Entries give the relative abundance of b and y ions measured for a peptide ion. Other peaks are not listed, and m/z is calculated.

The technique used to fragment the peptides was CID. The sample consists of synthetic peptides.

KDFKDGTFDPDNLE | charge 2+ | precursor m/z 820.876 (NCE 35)
BEGIN PEAKS
Masse 375.19 Int. 3 [y3];
Masse 391.20 Int. 1 [b3];
Masse 519.29 Int. 4 [b4];
Masse 527.75 Int. 2 [b9(2+)];
Masse 587.27 Int. 61 [y5];
Masse 633.79 Int. 4 [b11(2+)];
Masse 634.32 Int. 7 [b5];
Masse 690.81 Int. 9 [b12(2+)];
Masse 699.31 Int. 2 [y12(2+)];
Masse 702.29 Int. 6 [y6];
Masse 747.35 Int. 35 [b13(2+)];
Masse 756.83 Int. 3 [y13(2+)];
Masse 792.39 Int. 4 [b7];
Masse 849.36 Int. 1 [y7];
Masse 939.46 Int. 9 [b8];
Masse 1007.43 Int. 7 [y9];
Masse 1054.48 Int. 100 [b9];
Masse 1122.46 Int. 3 [y10];
Masse 1250.55 Int. 2 [y11];
Masse 1266.56 Int. 13 [b11];
Masse 1380.61 Int. 1 [b12];
Masse 1397.62 Int. 5 [y12];
Masse 1512.65 Int. 5 [y13]
END PEAKS

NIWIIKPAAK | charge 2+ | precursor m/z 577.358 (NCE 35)
BEGIN PEAKS
Masse 228.13 Int. 8 [b2];
Masse 257.67 Int. 1 [y5(2+)];
Masse 370.76 Int. 1 [y7(2+)];
Masse 386.24 Int. 15 [y4];
Masse 414.21 Int. 30 [b3];
Masse 463.79 Int. 100 [y8(2+)];
Masse 514.33 Int. 16 [y5];
Masse 520.34 Int. 5 [y9(2+)];
Masse 527.30 Int. 16 [b4];
Masse 627.42 Int. 44 [y6];
Masse 640.38 Int. 6 [b5];
Masse 740.50 Int. 42 [y7];
Masse 926.58 Int. 53 [y8];
Masse 1007.60 Int. 3 [b9]
END PEAKS

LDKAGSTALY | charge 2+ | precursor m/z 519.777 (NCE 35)
BEGIN PEAKS
Masse 182.08 Int. 44 [y1];
Masse 229.12 Int. 9 [b2];
Masse 295.17 Int. 21 [y2];
Masse 357.21 Int. 9 [b3];
Masse 366.20 Int. 4 [y3];
Masse 372.70 Int. 11 [b8(2+)];
Masse 428.25 Int. 8 [b4];
Masse 429.24 Int. 33 [b9(2+)];
Masse 463.23 Int. 2 [y9(2+)];
Masse 467.25 Int. 6 [y4];
Masse 485.27 Int. 8 [b5];
Masse 554.28 Int. 6 [y5];
Masse 572.30 Int. 8 [b6];
Masse 611.30 Int. 6 [y6];
Masse 673.35 Int. 7 [b7];
Masse 682.34 Int. 12 [y7];
Masse 744.39 Int. 49 [b8];
Masse 810.44 Int. 22 [y8];
Masse 857.47 Int. 100 [b9];
Masse 925.46 Int. 6 [y9]
END PEAKS

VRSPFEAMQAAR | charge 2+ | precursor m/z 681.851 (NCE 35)
BEGIN PEAKS
Masse 246.16 Int. 5 [y2];
Masse 256.18 Int. 18 [b2];
Masse 317.19 Int. 5 [y3];
Masse 343.21 Int. 14 [b3];
Masse 358.69 Int. 5 [b6(2+)];
Masse 388.69 Int. 5 [y7(2+)];
Masse 394.21 Int. 5 [b7(2+)];
Masse 440.26 Int. 2 [b4];
Masse 445.25 Int. 16 [y4];
Masse 459.73 Int. 18 [b8(2+)];
Masse 462.22 Int. 5 [y8(2+)];
Masse 510.75 Int. 9 [y9(2+)];
Masse 523.76 Int. 9 [b9(2+)];
Masse 554.27 Int. 20 [y10(2+)];
Masse 559.28 Int. 25 [b10(2+)];
Masse 576.29 Int. 20 [y5];
Masse 587.33 Int. 14 [b5];
Masse 594.80 Int. 9 [b11(2+)];
Masse 632.32 Int. 16 [y11(2+)];
Masse 647.33 Int. 100 [y6];
Masse 716.37 Int. 59 [b6];
Masse 776.37 Int. 23 [y7];
Masse 787.41 Int. 18 [b7];
Masse 918.45 Int. 20 [b8];
Masse 923.44 Int. 14 [y8];
Masse 1020.49 Int. 75 [y9];
Masse 1046.51 Int. 18 [b9];
Masse 1107.53 Int. 89 [y10];
Masse 1117.55 Int. 16 [b10];
Masse 1188.58 Int. 48 [b11]
END PEAKS

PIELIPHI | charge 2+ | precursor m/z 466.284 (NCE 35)
BEGIN PEAKS
Masse 211.14 Int. 34 [b2];
Masse 269.16 Int. 10 [y2];
Masse 340.19 Int. 24 [b3];
Masse 366.21 Int. 72 [y3];
Masse 400.74 Int. 71 [b7(2+)];
Masse 417.76 Int. 4 [y7(2+)];
Masse 453.27 Int. 26 [b4];
Masse 479.30 Int. 11 [y4];
Masse 566.35 Int. 20 [b5];
Masse 592.38 Int. 21 [y5];
Masse 663.41 Int. 5 [b6];
Masse 721.42 Int. 100 [y6];
Masse 800.47 Int. 3 [b7];
Masse 834.51 Int. 9 [y7]
END PEAKS

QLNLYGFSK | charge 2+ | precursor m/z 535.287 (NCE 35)
BEGIN PEAKS
Masse 234.14 Int. 7 [y2];
Masse 242.15 Int. 7 [b2];
Masse 381.21 Int. 13 [y3];
Masse 414.72 Int. 7 [y7(2+)];
Masse 438.23 Int. 93 [y4];
Masse 601.30 Int. 100 [y5];
Masse 714.38 Int. 20 [y6];
Masse 828.43 Int. 40 [y7]
END PEAKS

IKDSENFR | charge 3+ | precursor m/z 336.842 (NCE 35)
BEGIN PEAKS
Masse 175.12 Int. 8 [y1];
Masse 218.62 Int. 5 [y3(2+)];
Masse 242.19 Int. 3 [b2];
Masse 283.14 Int. 3 [y4(2+)];
Masse 287.15 Int. 21 [b5(2+)];
Masse 322.19 Int. 42 [y2];
Masse 326.66 Int. 15 [y5(2+)];
Masse 344.17 Int. 4 [b6(2+)];
Masse 384.17 Int. 8 [y6(2+)];
Masse 417.70 Int. 1 [b7(2+)];
Masse 436.23 Int. 40 [y3];
Masse 444.25 Int. 3 [b4];
Masse 448.22 Int. 100 [y7(2+)];
Masse 565.27 Int. 3 [y4];
Masse 573.29 Int. 5 [b5]
END PEAKS

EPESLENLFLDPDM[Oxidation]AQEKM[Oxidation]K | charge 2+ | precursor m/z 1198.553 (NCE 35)
BEGIN PEAKS
Masse 422.24 Int. 1 [y3];
Masse 556.26 Int. 1 [b5];
Masse 669.31 Int. 2 [y11(2+)];
Masse 685.30 Int. 2 [b6];
Masse 750.38 Int. 3 [y6];
Masse 799.35 Int. 2 [b7];
Masse 856.41 Int. 2 [y14(2+)];
Masse 897.42 Int. 14 [y7];
Masse 912.43 Int. 5 [b8];
Masse 920.93 Int. 2 [y15(2+)];
Masse 977.47 Int. 1 [y16(2+)];
Masse 1012.44 Int. 3 [y8];
Masse 1020.98 Int. 11 [y17(2+)];
Masse 1051.98 Int. 1 [b18(2+)];
Masse 1059.50 Int. 4 [b9];
Masse 1085.51 Int. 9 [y18(2+)];
Masse 1109.50 Int. 100 [y9];
Masse 1125.50 Int. 7 [b19(2+)];
Masse 1172.58 Int. 8 [b10];
Masse 1224.52 Int. 10 [y10];
Masse 1287.61 Int. 34 [b11];
Masse 1337.61 Int. 7 [y11];
Masse 1484.68 Int. 9 [y12];
Masse 1499.69 Int. 3 [b13];
Masse 1597.76 Int. 2 [y13];
Masse 1646.73 Int. 1 [b14];
Masse 1711.80 Int. 3 [y14];
Masse 1840.85 Int. 1 [y15]
END PEAKS

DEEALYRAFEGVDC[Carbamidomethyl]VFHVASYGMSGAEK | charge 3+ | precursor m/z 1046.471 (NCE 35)
BEGIN PEAKS
Masse 374.12 Int. 3 [b3];
Masse 404.21 Int. 6 [y4];
Masse 439.21 Int. 1 [b7(2+)];
Masse 445.16 Int. 3 [b4];
Masse 474.72 Int. 3 [b8(2+)];
Masse 491.25 Int. 8 [y5];
Masse 500.72 Int. 3 [y10(2+)];
Masse 548.26 Int. 2 [b9(2+)];
Masse 618.79 Int. 9 [y12(2+)];
Masse 622.29 Int. 3 [y6];
Masse 641.29 Int. 6 [b11(2+)];
Masse 679.31 Int. 20 [y7];
Masse 690.83 Int. 4 [b12(2+)];
Masse 692.32 Int. 9 [y13(2+)];
Masse 721.30 Int. 3 [b6];
Masse 741.86 Int. 3 [y14(2+)];
Masse 748.34 Int. 6 [b13(2+)];
Masse 821.87 Int. 16 [y15(2+)];
Masse 828.35 Int. 6 [b14(2+)];
Masse 842.37 Int. 17 [y8];
Masse 877.41 Int. 14 [b7];
Masse 879.38 Int. 14 [y16(2+)];
Masse 928.92 Int. 3 [y17(2+)];
Masse 929.40 Int. 34 [y9];
Masse 948.44 Int. 11 [b8];
Masse 951.42 Int. 6 [b16(2+)];
Masse 957.43 Int. 29 [y18(2+)];
Masse 1000.44 Int. 100 [y10];
Masse 1019.95 Int. 81 [b17(2+)];
Masse 1069.49 Int. 43 [b18(2+)];
Masse 1095.51 Int. 13 [b9];
Masse 1099.51 Int. 52 [y11];
Masse 1105.00 Int. 47 [b19(2+)];
Masse 1131.00 Int. 2 [y21(2+)];
Masse 1148.52 Int. 13 [b20(2+)];
Masse 1224.55 Int. 25 [b10];
Masse 1230.05 Int. 5 [b21(2+)];
Masse 1236.57 Int. 30 [y12];
Masse 1258.56 Int. 13 [b22(2+)];
Masse 1281.57 Int. 13 [b11];
Masse 1290.59 Int. 5 [y23(2+)];
Masse 1324.08 Int. 5 [b23(2+)];
Masse 1347.13 Int. 3 [y24(2+)];
Masse 1367.60 Int. 7 [b24(2+)];
Masse 1380.64 Int. 15 [b12];
Masse 1382.65 Int. 10 [y25(2+)];
Masse 1383.64 Int. 24 [y13];
Masse 1396.11 Int. 1 [b25(2+)];
Masse 1431.63 Int. 13 [b26(2+)];
Masse 1447.17 Int. 4 [y26(2+)];
Masse 1482.70 Int. 6 [y14];
Masse 1495.67 Int. 27 [b13];
Masse 1511.69 Int. 1 [y27(2+)];
Masse 1642.74 Int. 2 [y15];
Masse 1655.70 Int. 2 [b14];
Masse 1754.77 Int. 12 [b15];
Masse 1757.76 Int. 3 [y16];
Masse 1901.84 Int. 13 [b16]
END PEAKS

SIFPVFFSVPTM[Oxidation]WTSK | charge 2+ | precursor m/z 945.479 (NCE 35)
BEGIN PEAKS
Masse 335.19 Int. 2 [y3];
Masse 521.27 Int. 5 [y4];
Masse 526.76 Int. 3 [y9(2+)];
Masse 544.31 Int. 3 [b5];
Masse 600.29 Int. 9 [y10(2+)];
Masse 668.31 Int. 2 [y5];
Masse 673.83 Int. 10 [y11(2+)];
Masse 691.38 Int. 10 [b6];
Masse 769.35 Int. 2 [y6];
Masse 771.89 Int. 100 [y13(2+)];
Masse 838.45 Int. 16 [b7];
Masse 845.42 Int. 40 [y14(2+)];
Masse 866.41 Int. 88 [y7];
Masse 901.96 Int. 7 [y15(2+)];
Masse 925.48 Int. 9 [b8];
Masse 965.48 Int. 16 [y8];
Masse 1024.55 Int. 14 [b9];
Masse 1052.51 Int. 33 [y9];
Masse 1199.58 Int. 26 [y10];
Masse 1346.64 Int. 19 [y11];
Masse 1369.69 Int. 3 [b12];
Masse 1445.71 Int. 3 [y12];
Masse 1542.77 Int. 10 [y13];
Masse 1555.77 Int. 2 [b13]
END PEAKS

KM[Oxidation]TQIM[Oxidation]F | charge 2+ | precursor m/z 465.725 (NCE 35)
BEGIN PEAKS
Masse 166.09 Int. 34 [y1];
Masse 276.14 Int. 7 [b2];
Masse 309.67 Int. 4 [b5(2+)];
Masse 313.12 Int. 63 [y2];
Masse 377.19 Int. 7 [b3];
Masse 383.19 Int. 100 [b6(2+)];
Masse 426.21 Int. 23 [y3];
Masse 505.24 Int. 17 [b4];
Masse 554.26 Int. 6 [y4];
Masse 618.33 Int. 79 [b5];
Masse 655.31 Int. 8 [y5];
Masse 765.36 Int. 87 [b6]
END PEAKS

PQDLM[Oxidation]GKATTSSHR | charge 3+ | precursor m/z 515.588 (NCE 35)
BEGIN PEAKS
Masse 175.12 Int. 5 [y1];
Masse 226.12 Int. 14 [b2];
Masse 294.15 Int. 3 [y5(2+)];
Masse 312.18 Int. 6 [y2];
Masse 341.15 Int. 11 [b3];
Masse 344.67 Int. 3 [y6(2+)];
Masse 380.19 Int. 6 [y7(2+)];
Masse 393.69 Int. 3 [b7(2+)];
Masse 399.21 Int. 8 [y3];
Masse 429.21 Int. 18 [b8(2+)];
Masse 444.24 Int. 3 [y8(2+)];
Masse 454.23 Int. 6 [b4];
Masse 472.75 Int. 6 [y9(2+)];
Masse 479.74 Int. 14 [b9(2+)];
Masse 486.24 Int. 23 [y4];
Masse 546.27 Int. 8 [y10(2+)];
Masse 573.78 Int. 2 [b11(2+)];
Masse 587.29 Int. 23 [y5];
Masse 601.27 Int. 8 [b5];
Masse 602.81 Int. 15 [y11(2+)];
Masse 658.29 Int. 5 [b6];
Masse 660.32 Int. 100 [y12(2+)];
Masse 685.82 Int. 8 [b13(2+)];
Masse 688.34 Int. 23 [y6];
Masse 724.35 Int. 35 [y13(2+)];
Masse 759.37 Int. 23 [y7];
Masse 786.38 Int. 8 [b7]
END PEAKS